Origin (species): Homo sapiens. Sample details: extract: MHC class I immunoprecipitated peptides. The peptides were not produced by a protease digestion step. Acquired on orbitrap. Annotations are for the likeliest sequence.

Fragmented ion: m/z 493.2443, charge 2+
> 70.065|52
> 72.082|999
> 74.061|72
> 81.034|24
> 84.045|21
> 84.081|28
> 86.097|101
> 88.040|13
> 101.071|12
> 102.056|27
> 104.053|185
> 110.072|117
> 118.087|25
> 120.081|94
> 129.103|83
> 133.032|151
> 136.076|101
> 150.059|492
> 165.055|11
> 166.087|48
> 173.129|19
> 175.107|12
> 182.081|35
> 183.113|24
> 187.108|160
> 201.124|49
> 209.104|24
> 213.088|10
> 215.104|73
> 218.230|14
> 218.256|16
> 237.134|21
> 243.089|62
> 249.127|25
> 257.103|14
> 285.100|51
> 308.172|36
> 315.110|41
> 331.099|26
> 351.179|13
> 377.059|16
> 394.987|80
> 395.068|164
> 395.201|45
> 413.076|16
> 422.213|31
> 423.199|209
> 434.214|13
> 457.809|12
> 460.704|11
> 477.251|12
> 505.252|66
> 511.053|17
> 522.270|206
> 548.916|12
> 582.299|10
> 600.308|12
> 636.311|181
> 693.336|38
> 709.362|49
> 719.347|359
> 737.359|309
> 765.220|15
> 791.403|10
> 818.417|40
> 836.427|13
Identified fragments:
* 150.059 = y1 +M
* 249.127 = y2 +V
* 215.104 = b2 +DV
* 423.199 = b4 +AH
* 522.270 = b5 +V
* 636.311 = b6 +N
* 737.359 = b7 +T
* 836.427 = b8 +V
* 719.347 = b7-H2O
* 818.417 = b8-H2O
* 88.040 = a1
* 187.108 = a2
* 709.362 = a7
* 173.129 = internal TV-CO
* 183.113 = internal TV-H2O
* 201.124 = internal TV
* 209.104 = internal AH
* 237.134 = internal HV
* 308.172 = internal VAH
* 351.179 = internal HVN
* 422.213 = internal AHVN
* 72.082 = Imm-V
* 74.061 = Imm-T
* 104.053 = Imm-M
* 110.072 = Imm-H
Proposed peptides:
#1 DVAHVNTVM: high
PTMs: none; Calculated mass: 984.4699 Da; Precursor mass error: +4.2 ppm; Share of listed intensity explained: 70%; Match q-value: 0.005; Stretches of unproven order: D1-V2, A3-H4